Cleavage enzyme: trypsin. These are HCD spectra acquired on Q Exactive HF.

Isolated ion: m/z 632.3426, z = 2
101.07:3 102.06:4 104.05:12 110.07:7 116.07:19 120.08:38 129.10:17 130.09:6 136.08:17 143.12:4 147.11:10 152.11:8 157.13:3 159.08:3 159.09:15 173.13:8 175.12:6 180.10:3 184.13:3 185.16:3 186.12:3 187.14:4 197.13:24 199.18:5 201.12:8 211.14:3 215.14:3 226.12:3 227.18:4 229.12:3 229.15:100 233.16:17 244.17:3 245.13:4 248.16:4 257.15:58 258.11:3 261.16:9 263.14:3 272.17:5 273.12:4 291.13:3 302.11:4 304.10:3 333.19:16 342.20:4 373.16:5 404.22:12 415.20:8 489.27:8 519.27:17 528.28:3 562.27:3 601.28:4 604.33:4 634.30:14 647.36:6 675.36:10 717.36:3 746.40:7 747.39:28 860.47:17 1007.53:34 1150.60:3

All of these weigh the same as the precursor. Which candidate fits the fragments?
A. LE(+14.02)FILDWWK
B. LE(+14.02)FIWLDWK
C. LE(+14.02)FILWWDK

A
Matched ions (b and y): 10 for A, 8 for B and 8 for C.

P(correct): 90%
Marked peaks:
m/z 229.15: a2
m/z 257.15: b2
m/z 120.08: Imm-F
m/z 1007.53: y7
m/z 747.39: y5
m/z 519.27: y3
m/z 129.10: y1-H2O
m/z 233.16: FI-CO internal
m/z 860.47: y6
m/z 333.19: y2
m/z 159.09: Imm-W
m/z 634.30: y4
m/z 404.22: b3
m/z 147.11: y1
m/z 261.16: FI internal
m/z 201.12: LD-CO internal
m/z 415.20: LDW internal
m/z 489.27: FILD internal
m/z 130.09: y1-NH3
m/z 373.16: WW internal
m/z 199.18: IL-CO internal
m/z 302.11: DW internal
m/z 227.18: IL internal
m/z 273.12: E(+14.02)F-H2O internal
m/z 342.20: ILD internal
m/z 291.13: E(+14.02)F internal
m/z 229.12: LD internal
m/z 1150.60: y8
m/z 263.14: E(+14.02)F-CO internal
m/z 528.28: ILDW internal